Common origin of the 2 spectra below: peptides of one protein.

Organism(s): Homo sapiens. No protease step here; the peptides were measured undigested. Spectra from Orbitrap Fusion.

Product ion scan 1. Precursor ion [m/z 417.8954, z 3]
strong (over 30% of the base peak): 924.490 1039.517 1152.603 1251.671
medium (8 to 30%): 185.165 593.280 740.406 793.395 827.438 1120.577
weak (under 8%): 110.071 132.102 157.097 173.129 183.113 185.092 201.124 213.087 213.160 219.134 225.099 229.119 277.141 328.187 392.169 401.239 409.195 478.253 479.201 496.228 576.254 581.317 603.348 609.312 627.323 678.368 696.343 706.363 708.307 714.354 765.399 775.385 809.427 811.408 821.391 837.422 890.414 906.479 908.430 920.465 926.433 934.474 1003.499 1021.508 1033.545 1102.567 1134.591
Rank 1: VLDPSHRDISL
Probability: 99%
Not ruled out: nothing close
Peak assignments: 110.07 Imm-H; 132.10 y1; 157.10 int(PS-CO); 185.09 int(PS); 185.17 a2; 201.12 y2-H2O; 213.09 int(DP); 213.16 b2; 219.13 y2; 225.10 int(SH); 229.12 int(LD); 328.19 b3; 409.20 int(HRD); 478.25 int(PSHR); 496.23 int(SHRD); 593.28 int(PSHRD); 603.35 y5; 706.36 int(PSHRDI); 740.41 y6; 809.43 y7-H2O; 827.44 y7; 906.48 y8-H2O; 920.47 b8; 924.49 y8; 1021.51 y9-H2O; 1033.55 b9; 1039.52 y9; 1102.57 b10-H2O; 1120.58 b10; 1134.59 y10-H2O; 1152.60 y10; 1251.67 parent

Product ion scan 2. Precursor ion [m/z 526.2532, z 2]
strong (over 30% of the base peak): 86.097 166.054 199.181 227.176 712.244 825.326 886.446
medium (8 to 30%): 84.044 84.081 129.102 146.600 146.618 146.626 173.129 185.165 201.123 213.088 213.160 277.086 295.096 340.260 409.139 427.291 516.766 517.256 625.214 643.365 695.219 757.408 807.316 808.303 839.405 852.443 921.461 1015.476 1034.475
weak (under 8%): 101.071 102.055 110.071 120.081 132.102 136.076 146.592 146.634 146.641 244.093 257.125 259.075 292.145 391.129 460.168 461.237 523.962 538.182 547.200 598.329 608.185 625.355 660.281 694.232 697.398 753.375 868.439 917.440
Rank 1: LLISSENEM(+15.99)
Probability: 99%
Not ruled out: nothing close
Peak assignments: 84.04 Imm-E-H2O; 86.10 Imm-L/I; 102.06 Imm-E; 166.05 y1; 173.13 int(IS-CO); 199.18 a2; 201.12 int(IS); 227.18 b2; 244.09 int(EN); 277.09 y2-H2O; 295.10 y2; 340.26 b3; 391.13 y3-H2O; 409.14 y3; 427.29 b4; 460.17 int(SENE); 538.18 y4; 608.19 y5-NH3; 625.21 y5; 625.36 b6-H2O; 643.37 b6; 694.23 y6-H2O; 695.22 y6-NH3; 712.24 y6; 757.41 b7; 807.32 y7-H2O; 808.30 y7-NH3; 825.33 y7; 868.44 b8-H2O; 886.45 b8

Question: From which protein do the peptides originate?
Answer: Tyrosine-protein kinase JAK1 (JAK1, P23458).

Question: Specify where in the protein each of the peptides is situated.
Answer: LLISSENEM (291-299), VLDPSHRDISL (623-633).

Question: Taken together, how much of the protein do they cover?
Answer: 2% of the protein: 20 of 1154 residues.